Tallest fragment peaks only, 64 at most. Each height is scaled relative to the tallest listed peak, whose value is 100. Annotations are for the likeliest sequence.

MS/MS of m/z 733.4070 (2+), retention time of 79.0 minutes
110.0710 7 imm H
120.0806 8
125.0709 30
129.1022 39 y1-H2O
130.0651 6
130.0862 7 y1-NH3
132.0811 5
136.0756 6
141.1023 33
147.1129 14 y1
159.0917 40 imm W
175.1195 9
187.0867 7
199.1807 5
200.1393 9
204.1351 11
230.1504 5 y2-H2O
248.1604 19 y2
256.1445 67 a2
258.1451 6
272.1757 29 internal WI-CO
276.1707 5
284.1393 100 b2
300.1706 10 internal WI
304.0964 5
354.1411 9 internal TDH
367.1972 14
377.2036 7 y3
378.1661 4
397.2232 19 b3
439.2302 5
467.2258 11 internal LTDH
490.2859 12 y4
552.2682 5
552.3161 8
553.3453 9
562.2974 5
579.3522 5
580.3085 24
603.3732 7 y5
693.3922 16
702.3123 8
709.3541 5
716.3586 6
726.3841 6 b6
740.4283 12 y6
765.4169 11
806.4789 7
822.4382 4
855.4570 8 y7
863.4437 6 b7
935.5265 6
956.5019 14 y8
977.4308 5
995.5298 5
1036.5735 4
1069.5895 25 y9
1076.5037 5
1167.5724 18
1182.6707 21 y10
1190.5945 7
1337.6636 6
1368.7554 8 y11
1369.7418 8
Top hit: PWILTDHILETK
Estimated confidence: 99%
Bond coverage: 11 of 11

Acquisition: Origin (species): Homo sapiens. Sample details: clinical group: histologically normal; time: adult; material: frontal cortex; extract: basic reversed-phase peptide fractionation; method: basic reversed-phase fractionation, LTQ Orbitrap Elite; fraction: 01. Which fragmentation method? HCD.